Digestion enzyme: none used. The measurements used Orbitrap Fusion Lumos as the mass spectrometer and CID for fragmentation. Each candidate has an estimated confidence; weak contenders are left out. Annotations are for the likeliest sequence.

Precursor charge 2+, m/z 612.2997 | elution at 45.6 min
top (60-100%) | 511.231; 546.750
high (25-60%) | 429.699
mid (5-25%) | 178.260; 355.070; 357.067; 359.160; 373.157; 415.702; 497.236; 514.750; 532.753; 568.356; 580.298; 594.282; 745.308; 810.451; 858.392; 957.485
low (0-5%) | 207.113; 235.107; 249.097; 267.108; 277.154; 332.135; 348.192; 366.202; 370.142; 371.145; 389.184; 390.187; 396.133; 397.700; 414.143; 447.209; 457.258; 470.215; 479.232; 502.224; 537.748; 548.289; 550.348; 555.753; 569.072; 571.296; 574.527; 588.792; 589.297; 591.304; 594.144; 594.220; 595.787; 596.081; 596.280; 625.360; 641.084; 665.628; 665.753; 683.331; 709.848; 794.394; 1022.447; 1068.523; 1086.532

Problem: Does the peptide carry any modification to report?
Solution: Yes, report oxidation on M3.

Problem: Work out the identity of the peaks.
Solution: {"366.202": "y3", "810.451": "y7", "957.485": "y8", "1086.532": "y9", "267.108": "b2", "414.143": "b3", "745.308": "b6", "373.157": "b6(2+)", "858.392": "b7", "429.699": "b7(2+)", "511.231": "b8(2+)", "546.750": "b9(2+)", "348.192": "y3-H2O", "1068.523": "y9-H2O", "249.097": "b2-H2O", "396.133": "b3-H2O", "794.394": "b7-CH4SO", "502.224": "b8-H2O(2+)", "537.748": "b9-H2O(2+)", "580.298": "prec-CH4SO(2+)", "207.113": "int. YA-CO", "235.107": "int. YA", "277.154": "int. IY"}

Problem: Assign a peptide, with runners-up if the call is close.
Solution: HEM[Oxidation]PPHIYAI
Est. probability: 99%
Competing matches: none close

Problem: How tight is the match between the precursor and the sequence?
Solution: We calculate m/z 612.2975, so the error is +3.6 ppm.

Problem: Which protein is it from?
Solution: Myosin-10 (MYH10, P35580), residues 148 to 157; the same sequence is also encoded elsewhere (other genes: 2).

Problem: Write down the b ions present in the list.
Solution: b2, b3, b6, b7, b8 and b9.